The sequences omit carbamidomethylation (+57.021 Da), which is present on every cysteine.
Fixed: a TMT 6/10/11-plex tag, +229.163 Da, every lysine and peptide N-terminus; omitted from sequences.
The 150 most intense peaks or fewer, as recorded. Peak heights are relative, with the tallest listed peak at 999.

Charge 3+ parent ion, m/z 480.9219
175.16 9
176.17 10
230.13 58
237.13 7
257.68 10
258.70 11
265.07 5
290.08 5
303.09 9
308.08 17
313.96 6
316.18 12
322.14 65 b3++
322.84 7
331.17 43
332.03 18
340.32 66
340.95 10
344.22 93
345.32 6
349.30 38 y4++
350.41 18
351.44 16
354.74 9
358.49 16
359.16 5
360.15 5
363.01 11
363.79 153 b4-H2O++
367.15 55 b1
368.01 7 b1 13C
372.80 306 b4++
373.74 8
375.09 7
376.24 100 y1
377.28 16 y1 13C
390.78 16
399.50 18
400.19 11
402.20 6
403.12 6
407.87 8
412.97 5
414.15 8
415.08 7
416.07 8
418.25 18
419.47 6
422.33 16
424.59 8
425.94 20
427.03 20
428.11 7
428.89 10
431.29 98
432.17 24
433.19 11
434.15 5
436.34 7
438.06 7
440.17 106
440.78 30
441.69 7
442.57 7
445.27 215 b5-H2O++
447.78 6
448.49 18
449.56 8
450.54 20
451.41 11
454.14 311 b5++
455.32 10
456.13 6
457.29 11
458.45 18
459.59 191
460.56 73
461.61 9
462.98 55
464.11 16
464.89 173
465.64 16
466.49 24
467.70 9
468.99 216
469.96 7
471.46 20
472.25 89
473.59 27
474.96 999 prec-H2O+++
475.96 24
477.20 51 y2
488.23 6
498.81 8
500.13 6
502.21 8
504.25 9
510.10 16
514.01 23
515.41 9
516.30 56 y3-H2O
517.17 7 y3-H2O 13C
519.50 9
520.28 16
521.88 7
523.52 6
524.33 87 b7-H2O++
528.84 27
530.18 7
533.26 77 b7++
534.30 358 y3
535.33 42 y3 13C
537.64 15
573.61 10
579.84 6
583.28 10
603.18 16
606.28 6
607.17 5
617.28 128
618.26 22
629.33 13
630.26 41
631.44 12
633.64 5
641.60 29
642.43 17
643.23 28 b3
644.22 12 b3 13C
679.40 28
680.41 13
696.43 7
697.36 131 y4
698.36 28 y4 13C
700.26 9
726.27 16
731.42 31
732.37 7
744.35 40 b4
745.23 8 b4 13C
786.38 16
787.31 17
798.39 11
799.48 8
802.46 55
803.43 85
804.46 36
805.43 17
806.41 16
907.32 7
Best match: HM(+15.99)ETYGTK, 0.99
Mods: oxidation on M2 | Cleavages seen: 6 of 7 | Termini: one end was not made by the enzyme | Order not shown by the fragments: M2-E3

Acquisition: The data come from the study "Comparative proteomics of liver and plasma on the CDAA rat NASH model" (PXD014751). This one is from Rattus norvegicus. Sample conditions: strain: Han Wistar (RjHan:WI); time: 12 weeks on diet; diet: CDAA and CSAA animals mixed in one TMT plex. Digest: trypsin. Fragmentation was carried out by CID, with Orbitrap Fusion Lumos as the instrument. Low-resolution MS/MS; allow 0.5 m/z on fragment masses.